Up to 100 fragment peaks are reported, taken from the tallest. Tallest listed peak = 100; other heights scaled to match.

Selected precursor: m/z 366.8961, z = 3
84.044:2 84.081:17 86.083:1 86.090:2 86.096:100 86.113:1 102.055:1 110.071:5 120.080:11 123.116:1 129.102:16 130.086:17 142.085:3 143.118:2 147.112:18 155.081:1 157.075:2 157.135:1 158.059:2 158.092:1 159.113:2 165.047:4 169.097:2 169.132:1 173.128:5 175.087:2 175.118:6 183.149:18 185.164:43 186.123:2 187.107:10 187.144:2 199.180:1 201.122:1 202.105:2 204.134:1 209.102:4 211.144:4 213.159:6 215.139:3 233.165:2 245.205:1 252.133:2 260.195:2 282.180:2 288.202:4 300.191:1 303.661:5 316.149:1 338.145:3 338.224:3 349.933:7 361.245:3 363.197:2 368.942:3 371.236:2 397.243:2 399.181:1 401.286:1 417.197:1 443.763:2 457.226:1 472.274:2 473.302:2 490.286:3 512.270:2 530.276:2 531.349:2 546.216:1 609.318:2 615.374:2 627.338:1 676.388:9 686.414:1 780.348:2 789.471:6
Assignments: 147.112 y1; 260.195 y2; 361.245 y3; 490.286 y4; 676.388 y5; 789.471 y6; 443.763 y7++; 213.159 b2; 129.102 y1-H2O; 130.086 y1-NH3; 472.274 y4-H2O; 185.164 a2; 183.149 int(PL-CO); 187.144 int(TI-CO); 211.144 int(PL); 215.139 int(TI); 300.191 int(LK(+58.01)); 316.149 int(K(+58.01)E); 397.243 int(PLK(+58.01)); 417.197 int(K(+58.01)ET); 627.338 int(PLK(+58.01)ET); 84.044 immonium E-H2O; 84.081 immonium K-NH3; 86.096 immonium L/I; 102.055 immonium E
Match: LVPLK(+58.01)ETIK
Estimated confidence: more likely than not, 75%
Neutral mass: 1097.666 Da

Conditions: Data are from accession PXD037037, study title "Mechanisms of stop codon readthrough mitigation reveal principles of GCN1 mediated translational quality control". Species listed for the study: Caenorhabditis elegans and Homo sapiens. Proteins were subjected to digestion with trypsin. Instrument used: Q Exactive HF. Fragmentation used: HCD.